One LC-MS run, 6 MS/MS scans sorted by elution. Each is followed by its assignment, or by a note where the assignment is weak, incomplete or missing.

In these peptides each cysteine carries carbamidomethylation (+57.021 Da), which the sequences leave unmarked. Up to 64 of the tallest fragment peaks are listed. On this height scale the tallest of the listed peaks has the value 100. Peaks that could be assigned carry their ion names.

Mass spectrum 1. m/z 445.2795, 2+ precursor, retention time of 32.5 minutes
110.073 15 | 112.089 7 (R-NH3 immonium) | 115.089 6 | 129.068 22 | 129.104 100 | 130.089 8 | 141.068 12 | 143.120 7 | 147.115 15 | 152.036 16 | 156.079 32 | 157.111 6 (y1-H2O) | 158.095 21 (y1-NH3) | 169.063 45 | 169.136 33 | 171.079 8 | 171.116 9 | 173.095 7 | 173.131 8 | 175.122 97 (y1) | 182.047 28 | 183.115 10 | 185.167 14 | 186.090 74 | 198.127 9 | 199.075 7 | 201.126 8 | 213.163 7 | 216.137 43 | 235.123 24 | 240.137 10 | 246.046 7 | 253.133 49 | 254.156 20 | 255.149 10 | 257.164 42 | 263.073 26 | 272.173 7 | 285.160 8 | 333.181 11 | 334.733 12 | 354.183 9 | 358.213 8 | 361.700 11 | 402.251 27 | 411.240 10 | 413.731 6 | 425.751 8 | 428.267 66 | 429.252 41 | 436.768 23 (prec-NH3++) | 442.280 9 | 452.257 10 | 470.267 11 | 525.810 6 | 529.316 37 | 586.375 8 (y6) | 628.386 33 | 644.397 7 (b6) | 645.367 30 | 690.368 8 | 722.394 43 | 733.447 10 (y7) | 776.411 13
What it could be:
  RFVALGAR (probable, 90%)
Intensity explained: 13%

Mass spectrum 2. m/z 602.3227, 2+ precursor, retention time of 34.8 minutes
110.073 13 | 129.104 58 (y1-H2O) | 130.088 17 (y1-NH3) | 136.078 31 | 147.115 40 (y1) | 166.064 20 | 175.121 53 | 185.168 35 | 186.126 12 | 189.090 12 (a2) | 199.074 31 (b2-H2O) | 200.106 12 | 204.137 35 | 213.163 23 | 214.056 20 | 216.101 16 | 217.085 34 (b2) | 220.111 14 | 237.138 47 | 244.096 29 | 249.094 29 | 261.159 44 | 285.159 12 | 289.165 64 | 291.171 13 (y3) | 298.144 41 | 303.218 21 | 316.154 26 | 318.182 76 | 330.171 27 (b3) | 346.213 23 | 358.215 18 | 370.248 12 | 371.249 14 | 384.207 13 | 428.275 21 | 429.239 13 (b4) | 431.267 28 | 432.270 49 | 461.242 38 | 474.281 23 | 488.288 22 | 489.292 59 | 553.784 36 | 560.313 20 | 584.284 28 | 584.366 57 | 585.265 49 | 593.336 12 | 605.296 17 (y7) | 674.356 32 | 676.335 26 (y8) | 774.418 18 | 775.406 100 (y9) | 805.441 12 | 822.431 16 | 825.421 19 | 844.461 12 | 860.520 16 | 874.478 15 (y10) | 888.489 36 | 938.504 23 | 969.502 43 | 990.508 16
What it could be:
  TDIVVAGADAGSK (secure, 98%)
Intensity explained: 22%

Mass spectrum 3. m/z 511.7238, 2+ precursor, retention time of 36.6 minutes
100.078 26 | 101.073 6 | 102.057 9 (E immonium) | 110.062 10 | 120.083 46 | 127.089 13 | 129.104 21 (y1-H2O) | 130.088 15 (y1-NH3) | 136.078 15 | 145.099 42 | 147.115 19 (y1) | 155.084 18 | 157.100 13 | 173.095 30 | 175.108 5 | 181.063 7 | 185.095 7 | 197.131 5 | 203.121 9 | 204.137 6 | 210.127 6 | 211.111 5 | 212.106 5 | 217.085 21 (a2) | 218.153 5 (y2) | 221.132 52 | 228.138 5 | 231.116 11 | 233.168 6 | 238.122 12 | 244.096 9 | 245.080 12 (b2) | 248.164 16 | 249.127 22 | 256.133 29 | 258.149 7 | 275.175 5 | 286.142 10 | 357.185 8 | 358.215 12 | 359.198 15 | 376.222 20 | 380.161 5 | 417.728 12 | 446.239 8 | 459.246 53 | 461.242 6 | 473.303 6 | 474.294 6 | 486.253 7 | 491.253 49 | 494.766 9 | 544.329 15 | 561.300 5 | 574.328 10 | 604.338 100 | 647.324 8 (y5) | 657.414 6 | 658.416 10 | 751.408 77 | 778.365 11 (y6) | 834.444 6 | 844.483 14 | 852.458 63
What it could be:
  DEMNEWAK (probable, 90%)
Intensity explained: 11%

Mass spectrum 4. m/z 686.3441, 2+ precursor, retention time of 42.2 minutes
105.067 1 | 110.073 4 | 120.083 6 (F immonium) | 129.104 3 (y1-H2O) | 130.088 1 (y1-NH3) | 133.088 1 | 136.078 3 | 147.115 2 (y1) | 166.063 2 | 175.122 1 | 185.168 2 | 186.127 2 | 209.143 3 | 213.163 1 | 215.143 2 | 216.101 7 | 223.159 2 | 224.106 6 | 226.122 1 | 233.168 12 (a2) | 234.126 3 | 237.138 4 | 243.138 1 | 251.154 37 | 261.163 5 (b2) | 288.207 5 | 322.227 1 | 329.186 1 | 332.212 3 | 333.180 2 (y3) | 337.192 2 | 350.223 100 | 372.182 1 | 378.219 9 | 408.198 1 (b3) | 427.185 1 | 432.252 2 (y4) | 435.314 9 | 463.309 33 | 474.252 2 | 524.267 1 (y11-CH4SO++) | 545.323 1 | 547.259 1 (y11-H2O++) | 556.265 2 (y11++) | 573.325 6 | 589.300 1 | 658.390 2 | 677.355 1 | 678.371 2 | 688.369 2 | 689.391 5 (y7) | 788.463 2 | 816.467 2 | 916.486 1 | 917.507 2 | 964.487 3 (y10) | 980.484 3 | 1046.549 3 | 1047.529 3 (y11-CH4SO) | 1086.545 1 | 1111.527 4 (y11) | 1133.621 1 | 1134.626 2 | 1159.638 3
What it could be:
  FIM(+15.99)GSMGTVVGEK (favoured, 80%)
  FIMGSM(+15.99)GTVVGEK (outside chance, 10%)

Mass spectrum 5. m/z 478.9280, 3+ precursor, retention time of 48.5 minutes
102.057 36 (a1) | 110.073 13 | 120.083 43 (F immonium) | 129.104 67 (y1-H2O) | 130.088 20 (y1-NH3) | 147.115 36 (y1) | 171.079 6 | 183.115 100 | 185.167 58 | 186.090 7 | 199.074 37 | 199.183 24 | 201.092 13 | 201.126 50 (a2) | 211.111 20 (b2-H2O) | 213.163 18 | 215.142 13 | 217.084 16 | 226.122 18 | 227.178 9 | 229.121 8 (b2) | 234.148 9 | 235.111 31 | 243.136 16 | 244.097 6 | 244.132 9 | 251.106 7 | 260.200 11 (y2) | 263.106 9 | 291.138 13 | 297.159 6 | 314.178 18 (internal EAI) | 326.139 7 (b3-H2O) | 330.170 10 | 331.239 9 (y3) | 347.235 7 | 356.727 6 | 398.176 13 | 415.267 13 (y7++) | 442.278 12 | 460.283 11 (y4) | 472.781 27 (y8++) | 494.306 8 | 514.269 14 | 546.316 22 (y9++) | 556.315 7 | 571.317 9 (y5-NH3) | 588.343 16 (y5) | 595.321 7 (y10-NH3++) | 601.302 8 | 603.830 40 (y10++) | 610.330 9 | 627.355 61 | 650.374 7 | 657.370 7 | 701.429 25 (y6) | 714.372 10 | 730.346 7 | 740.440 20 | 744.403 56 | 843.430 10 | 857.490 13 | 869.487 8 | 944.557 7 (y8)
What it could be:
  EVDFDKLQEAIK (secure, 99%)
Intensity explained: 41%
Probable second peptide in the scan: VLSYFLSK, charge 2, m/z 478.78; its peaks: 213.163 (b2), 234.148 (y2), 347.235 (y3), 494.306 (y4), 610.330 (b5), 657.370 (y5), 744.403 (y6), 857.490 (y7)

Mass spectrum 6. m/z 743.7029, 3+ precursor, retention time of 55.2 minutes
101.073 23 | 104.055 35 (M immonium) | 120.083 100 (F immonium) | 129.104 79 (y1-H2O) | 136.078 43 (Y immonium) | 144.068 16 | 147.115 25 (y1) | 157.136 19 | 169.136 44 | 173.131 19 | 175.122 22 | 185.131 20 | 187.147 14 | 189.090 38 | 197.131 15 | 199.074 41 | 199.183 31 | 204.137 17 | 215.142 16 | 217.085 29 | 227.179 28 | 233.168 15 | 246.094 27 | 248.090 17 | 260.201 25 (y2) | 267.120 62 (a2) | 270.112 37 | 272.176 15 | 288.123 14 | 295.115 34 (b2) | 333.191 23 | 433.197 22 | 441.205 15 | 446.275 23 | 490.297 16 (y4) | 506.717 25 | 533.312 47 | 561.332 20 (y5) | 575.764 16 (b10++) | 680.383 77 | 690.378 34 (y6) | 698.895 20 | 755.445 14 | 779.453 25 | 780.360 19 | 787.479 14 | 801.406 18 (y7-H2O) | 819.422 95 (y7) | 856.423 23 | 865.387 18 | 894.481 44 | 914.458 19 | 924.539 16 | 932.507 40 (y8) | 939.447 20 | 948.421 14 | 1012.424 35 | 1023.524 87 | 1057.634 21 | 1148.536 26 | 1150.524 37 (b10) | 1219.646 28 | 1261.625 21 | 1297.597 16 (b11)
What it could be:
  MYLKEDPTGDFIEEATELK (secure, 99%)
Intensity explained: 36%

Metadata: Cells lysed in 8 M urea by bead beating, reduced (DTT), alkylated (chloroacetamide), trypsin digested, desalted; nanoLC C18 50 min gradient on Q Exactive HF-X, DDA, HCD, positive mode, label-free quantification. Experimental condition: material: bacterial cells; medium: meat simulation medium; time: exponential growth phase. The protease here was trypsin. Spectra from Q Exactive HF-X, fragmentation method HCD.